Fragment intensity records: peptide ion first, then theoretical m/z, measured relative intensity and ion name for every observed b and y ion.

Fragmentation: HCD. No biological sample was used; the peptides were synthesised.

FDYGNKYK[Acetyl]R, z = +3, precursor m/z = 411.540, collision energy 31
175.12 <80>(y1) 263.10 <13>(b2) 318.70 <9>(y4++) 345.22 <76>(y2) 375.72 <26>(y5++) 404.23 <63>(y6++) 485.76 <70>(y7++) 508.29 <100>(y3) 543.27 <46>(y8++) 636.38 <46>(y4)
750.43 <26>(y5) 807.45 <66>(y6)

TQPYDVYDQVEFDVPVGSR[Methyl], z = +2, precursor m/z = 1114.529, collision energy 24
189.13 <1>(y1) 230.11 <8>(b2) 333.19 <4>(y3) 490.23 <1>(b4) 529.31 <36>(y5) 605.26 <2>(b5) 628.38 <8>(y6) 704.33 <7>(b6) 743.40 <7>(y7) 867.39 <3>(b7)
890.47 <9>(y8) 982.42 <3>(b8) 999.98 <100>(y17++) 1019.52 <18>(y9) 1110.47 <3>(b9) 1118.58 <8>(y10) 1209.54 <6>(b10) 1246.64 <6>(y11) 1338.58 <3>(b11) 1361.67 <9>(y12)
1524.73 <13>(y13) 1600.68 <2>(b13) 1623.80 <2>(y14) 1699.75 <5>(b14) 1738.83 <1>(y15) 1998.94 <1>(y17)

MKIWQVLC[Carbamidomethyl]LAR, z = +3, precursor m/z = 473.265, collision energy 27
175.12 <6>(y1) 246.16 <11>(y2) 260.14 <10>(b2) 316.68 <9>(y5++) 344.19 <8>(b5++) 359.24 <21>(y3) 373.23 <3>(b3) 393.72 <6>(b6++) 519.27 <100>(y4) 559.31 <3>(b4)
632.35 <61>(y5) 643.87 <7>(y10++) 687.36 <15>(b5) 731.42 <18>(y6) 786.43 <26>(b6) 859.48 <4>(y7) 899.52 <4>(b7)

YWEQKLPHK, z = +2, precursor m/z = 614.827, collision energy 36
147.11 <14>(y1) 284.17 <25>(y2) 350.15 <34>(b2) 381.22 <100>(y3) 479.19 <7>(b3) 494.31 <15>(y4) 533.30 <7>(y8++) 607.25 <2>(b4) 622.40 <12>(y5) 750.46 <9>(y6)
848.43 <9>(b6) 879.50 <33>(y7) 945.48 <1>(b7) 1065.58 <4>(y8)

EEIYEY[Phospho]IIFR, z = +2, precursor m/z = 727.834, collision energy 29
175.12 <11>(y1) 259.09 <45>(b2) 322.19 <15>(y2) 372.18 <8>(b3) 435.27 <11>(y3) 542.25 <36>(y7++) 548.36 <10>(y4) 598.79 <3>(y8++) 791.39 <45>(y5) 920.43 <52>(y6)
1083.49 <100>(y7) 1196.58 <25>(y8)

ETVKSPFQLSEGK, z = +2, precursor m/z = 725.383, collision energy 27
147.11 <5>(y1) 204.13 <26>(y2) 231.10 <10>(b2) 330.17 <8>(b3) 333.18 <8>(y3) 420.21 <23>(y4) 458.26 <13>(b4) 533.29 <10>(y5) 545.29 <26>(b5) 560.80 <31>(y10++)
610.34 <26>(y11++) 660.86 <18>(y12++) 661.35 <15>(y6) 789.41 <5>(b7) 808.42 <3>(y7) 905.47 <85>(y8) 917.47 <8>(b8) 992.50 <100>(y9) 1030.56 <5>(b9) 1117.59 <3>(b10)
1120.60 <28>(y10) 1219.67 <5>(y11) 1246.63 <8>(b11) 1303.65 <3>(b12)